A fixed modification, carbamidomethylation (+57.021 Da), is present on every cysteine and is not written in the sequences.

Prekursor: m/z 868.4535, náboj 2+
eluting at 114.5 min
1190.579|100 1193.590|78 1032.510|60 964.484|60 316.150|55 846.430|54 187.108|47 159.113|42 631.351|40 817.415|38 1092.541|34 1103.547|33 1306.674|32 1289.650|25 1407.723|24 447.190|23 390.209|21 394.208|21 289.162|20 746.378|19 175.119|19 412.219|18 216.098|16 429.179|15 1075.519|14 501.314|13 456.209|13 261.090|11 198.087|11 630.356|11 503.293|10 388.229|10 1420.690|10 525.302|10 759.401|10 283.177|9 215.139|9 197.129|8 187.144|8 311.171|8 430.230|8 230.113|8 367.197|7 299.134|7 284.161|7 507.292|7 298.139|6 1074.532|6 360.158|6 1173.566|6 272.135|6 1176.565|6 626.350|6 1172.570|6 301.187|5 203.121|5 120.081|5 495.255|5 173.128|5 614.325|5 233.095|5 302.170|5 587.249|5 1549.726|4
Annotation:
y(1)	175.119
y(2)	289.162
y(3)	390.209
y(4)	503.293
y(5)	631.351
y(6)	746.378
y(7)	817.415
y(8)	964.484
y(9)	1092.541
y(10)	1193.590
y(11)	1306.674
y(12)	1407.723
b(3)	216.098
b(5)	430.230
y(2)-NH3	272.135
y(5)-NH3	614.325
y(9)-H2O	1074.532
y(9)-NH3	1075.519
y(10)-NH3	1176.565
y(11)-NH3	1289.650
b(3)-H2O	198.087
b(4)-H2O	311.171
b(5)-H2O	412.219
b(6)-H2O	525.302
b(7)-H2O	626.350
int. LT-CO	187.144
int. LT-H2O	197.129
int. LT	215.139
int. TQ	230.113
int. SLT-H2O	284.161
int. SLT	302.170
imm. F	120.081
Proposed peptide: AGSLTLTQFADQITNR
Confidence: very strong, 99%
Molecular formula: C74H122N22O26
Theoretical neutral mass: 1734.8901 Da
Share of listed intensity explained: 49%
Backbone bonds with an ion: 13 of 15
From protein: Desmoplakin a (LOC127373778, A0A8C4HWH1)
Location: 2397-2412

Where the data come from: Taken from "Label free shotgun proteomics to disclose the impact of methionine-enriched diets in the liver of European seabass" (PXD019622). The sample analysed here came from Dicentrarchus labrax. Experimental condition: material: liver; time: 85 days of feeding. The peptides result from digestion with trypsin. Instrument for these spectra: Q Exactive.